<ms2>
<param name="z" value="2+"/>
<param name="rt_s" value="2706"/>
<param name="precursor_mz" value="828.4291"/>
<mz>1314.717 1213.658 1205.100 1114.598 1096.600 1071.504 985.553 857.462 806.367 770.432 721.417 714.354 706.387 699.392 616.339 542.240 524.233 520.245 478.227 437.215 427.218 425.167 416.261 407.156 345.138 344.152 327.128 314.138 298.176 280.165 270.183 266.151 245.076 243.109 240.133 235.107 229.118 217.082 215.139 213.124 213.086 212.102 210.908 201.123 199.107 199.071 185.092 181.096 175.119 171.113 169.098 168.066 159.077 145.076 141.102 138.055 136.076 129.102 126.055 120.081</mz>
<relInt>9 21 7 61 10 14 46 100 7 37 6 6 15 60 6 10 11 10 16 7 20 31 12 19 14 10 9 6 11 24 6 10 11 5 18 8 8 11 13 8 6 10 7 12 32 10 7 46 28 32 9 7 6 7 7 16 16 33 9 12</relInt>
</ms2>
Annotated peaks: {"175.119": "y1", "416.261": "y4", "699.392": "y6", "770.432": "y7", "857.462": "y8", "985.553": "y9", "1114.598": "y10", "1213.658": "y11", "1314.717": "y12", "706.387": "y13^2", "245.076": "b2", "542.240": "b5", "1096.600": "y10-H2O", "425.167": "b4-H2O", "524.233": "b5-H2O", "217.082": "a2", "314.138": "a3", "141.102": "int(AP-CO)", "159.077": "int(SA)", "169.098": "int(AP)", "171.113": "int(GL)", "181.096": "int(PT-H2O)", "185.092": "int(DP-CO)", "199.107": "int(PT)", "201.123": "int(TV)", "213.086": "int(DP)", "229.118": "int(VE)", "280.165": "int(PTV-H2O)", "298.176": "int(PTV)", "427.218": "int(PTVE)"}
Peptide call: EDPTVEKSAPWGLAR
P(correct): 90%
Modified residues: none | Theoretical neutral mass: 1654.8315 Da | Precursor error: +7.3 ppm | Bonds covered: 10 of 14 | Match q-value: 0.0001 | Specificity: one end was not made by the enzyme | Order not fixed by the main ion series: E1-D2, P10-W11, G12-A14

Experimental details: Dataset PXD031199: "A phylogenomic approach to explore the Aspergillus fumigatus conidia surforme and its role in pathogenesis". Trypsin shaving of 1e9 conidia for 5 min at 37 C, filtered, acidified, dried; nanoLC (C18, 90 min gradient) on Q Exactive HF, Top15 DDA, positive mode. Experimental condition: material: conidial surface peptides (trypsin shaving); medium: potato dextrose agar. Proteins were digested with trypsin. The data come from Q Exactive HF.